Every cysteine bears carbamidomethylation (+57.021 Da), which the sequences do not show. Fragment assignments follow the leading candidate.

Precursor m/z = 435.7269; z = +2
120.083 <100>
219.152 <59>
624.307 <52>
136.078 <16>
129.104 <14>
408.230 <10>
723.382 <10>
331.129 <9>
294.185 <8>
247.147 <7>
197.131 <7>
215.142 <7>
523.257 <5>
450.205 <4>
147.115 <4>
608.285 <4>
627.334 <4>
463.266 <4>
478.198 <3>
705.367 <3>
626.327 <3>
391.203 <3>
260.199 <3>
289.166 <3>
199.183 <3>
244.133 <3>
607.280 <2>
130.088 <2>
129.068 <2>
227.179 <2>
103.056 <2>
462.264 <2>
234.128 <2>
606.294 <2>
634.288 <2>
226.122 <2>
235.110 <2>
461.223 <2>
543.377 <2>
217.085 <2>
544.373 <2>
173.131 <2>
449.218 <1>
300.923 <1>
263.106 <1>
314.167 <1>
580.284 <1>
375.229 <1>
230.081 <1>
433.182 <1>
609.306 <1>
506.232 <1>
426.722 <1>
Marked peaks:
* 147.115 = y1
* 294.185 = y2
* 408.230 = y3
* 523.257 = y4
* 624.307 = y5
* 723.382 = y6
* 247.147 = b2
* 129.104 = y1-H2O
* 130.088 = y1-NH3
* 391.203 = y3-NH3
* 506.232 = y4-NH3
* 606.294 = y5-H2O
* 607.280 = y5-NH3
* 705.367 = y6-H2O
* 219.152 = a2
* 426.722 = precursor-H2O^2
* 217.085 = int TD
* 230.081 = int DN
* 331.129 = int TDN
* 478.198 = int TDNF
* 120.083 = immonium F
Top candidate: FVTDNFK, firm, 99%
Mods: none
Elemental formula: C41H59N9O12
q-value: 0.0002
Species: Carnobacterium divergens
Observed mass: 869.439 Da
Residues the ladder does not order: none

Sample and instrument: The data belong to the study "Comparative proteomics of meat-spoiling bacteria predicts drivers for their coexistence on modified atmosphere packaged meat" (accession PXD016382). Sample details: material: bacterial cells; medium: meat simulation medium; time: exponential growth phase. The digest was prepared with trypsin. Measured on Q Exactive HF-X (HCD).